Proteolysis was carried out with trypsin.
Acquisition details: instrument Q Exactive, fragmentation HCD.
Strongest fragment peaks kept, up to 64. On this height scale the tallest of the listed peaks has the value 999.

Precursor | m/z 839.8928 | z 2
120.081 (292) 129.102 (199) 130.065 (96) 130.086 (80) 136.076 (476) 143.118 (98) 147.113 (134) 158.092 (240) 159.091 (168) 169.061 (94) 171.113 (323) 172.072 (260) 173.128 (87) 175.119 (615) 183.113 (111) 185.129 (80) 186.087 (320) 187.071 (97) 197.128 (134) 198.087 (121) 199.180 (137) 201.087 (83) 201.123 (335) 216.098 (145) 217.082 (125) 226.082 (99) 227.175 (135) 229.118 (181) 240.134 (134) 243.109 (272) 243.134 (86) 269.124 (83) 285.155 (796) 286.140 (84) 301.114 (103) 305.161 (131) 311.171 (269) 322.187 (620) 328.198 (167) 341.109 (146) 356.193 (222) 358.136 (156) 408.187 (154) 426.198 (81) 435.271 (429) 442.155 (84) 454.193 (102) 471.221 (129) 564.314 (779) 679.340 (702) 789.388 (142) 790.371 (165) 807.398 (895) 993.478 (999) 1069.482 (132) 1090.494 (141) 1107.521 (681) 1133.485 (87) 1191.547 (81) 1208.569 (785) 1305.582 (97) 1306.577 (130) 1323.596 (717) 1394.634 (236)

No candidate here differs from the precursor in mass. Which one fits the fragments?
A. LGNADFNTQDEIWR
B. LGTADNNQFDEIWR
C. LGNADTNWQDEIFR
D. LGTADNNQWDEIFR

(C)
Series b and y, matched ions: 8 for A, 4 for B, 15 for C and 8 for D.

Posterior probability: 99%
Ions assigned: 120.081: Imm-F, 143.118: a2+, 158.092: y1-NH3+, 159.091: Imm-W, 171.113: b2+, 172.072: internal GN, 175.119: y1+, 186.087: internal NA, 187.071: internal AD, 198.087: internal TN-H2O, 216.098: internal TN, 217.082: internal DT, 243.109: internal GNA, 243.134: internal EI, 285.155: b3+, 301.114: internal NAD, 305.161: y2-NH3+, 322.187: y2+, 328.198: a4+, 356.193: b4+, 358.136: internal GNAD, 435.271: y3+, 454.193: b5-NH3+, 471.221: b5+, 564.314: y4+, 679.340: y5+, 789.388: y6-H2O+, 790.371: y6-NH3+, 807.398: y6+, 993.478: y7+, 1090.494: y8-NH3+, 1107.521: y8+, 1191.547: y9-NH3+, 1208.569: y9+, 1305.582: y10-H2O+, 1306.577: y10-NH3+, 1323.596: y10+, 1394.634: y11+